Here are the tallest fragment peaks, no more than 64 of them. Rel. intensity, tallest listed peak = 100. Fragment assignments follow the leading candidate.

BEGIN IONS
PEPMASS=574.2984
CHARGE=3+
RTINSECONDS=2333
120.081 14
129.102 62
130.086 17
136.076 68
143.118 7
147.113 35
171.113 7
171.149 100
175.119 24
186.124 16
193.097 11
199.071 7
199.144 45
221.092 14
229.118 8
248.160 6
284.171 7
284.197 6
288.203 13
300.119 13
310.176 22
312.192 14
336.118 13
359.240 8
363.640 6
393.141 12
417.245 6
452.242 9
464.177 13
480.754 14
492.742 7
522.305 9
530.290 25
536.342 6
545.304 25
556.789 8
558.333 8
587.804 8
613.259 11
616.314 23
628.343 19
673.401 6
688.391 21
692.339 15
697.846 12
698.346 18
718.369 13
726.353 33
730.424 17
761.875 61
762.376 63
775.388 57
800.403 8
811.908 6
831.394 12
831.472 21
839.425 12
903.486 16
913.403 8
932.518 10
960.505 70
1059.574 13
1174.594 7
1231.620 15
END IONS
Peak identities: y1 +R = 175.119 | y2 +L = 288.203 | y3 +A = 359.240 | y5 +AQ = 558.333 | y6 +C[+57.0215] = 718.369 | y7 +G = 775.388 | y8 +K = 903.486 | y8(2+) = 452.242 | y9 +G = 960.505 | y9(2+) = 480.754 | y10 +V = 1059.574 | y10(2+) = 530.290 | y11 +D = 1174.594 | y11(2+) = 587.804 | y12 +G = 1231.620 | y12(2+) = 616.314 | y13(2+) +Y = 697.846 | y14(2+) +G = 726.353 | y15(2+) +A = 761.875 | b2 +VV = 199.144 | a2 = 171.149 | internal VA-CO = 143.118 | internal VA = 171.113 | internal GK = 186.124 | internal GY-CO = 193.097 | internal GY = 221.092 | internal YGD = 336.118 | internal GYGD = 393.141 | immonium Y = 136.076 | y13(2+) 13C = 698.346 | y15(2+) 13C = 762.376
Candidate sequences:
#1 VVAGYGDVGKGC[+57.0215]AQALR (almost certain, 99%)
Explained intensity: 64%
Cleavages seen: 14 of 16
Precursor neutral mass: 1719.873 Da
Order not fixed by the main ion series: A13-Q14

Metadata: The specimen is from Homo sapiens. Experimental condition: clinical group: histologically normal; time: fetal; material: gut; extract: basic reversed-phase peptide fractionation; method: basic reversed-phase fractionation, LTQ Orbitrap Elite; fraction: 08. Dissociation method: HCD.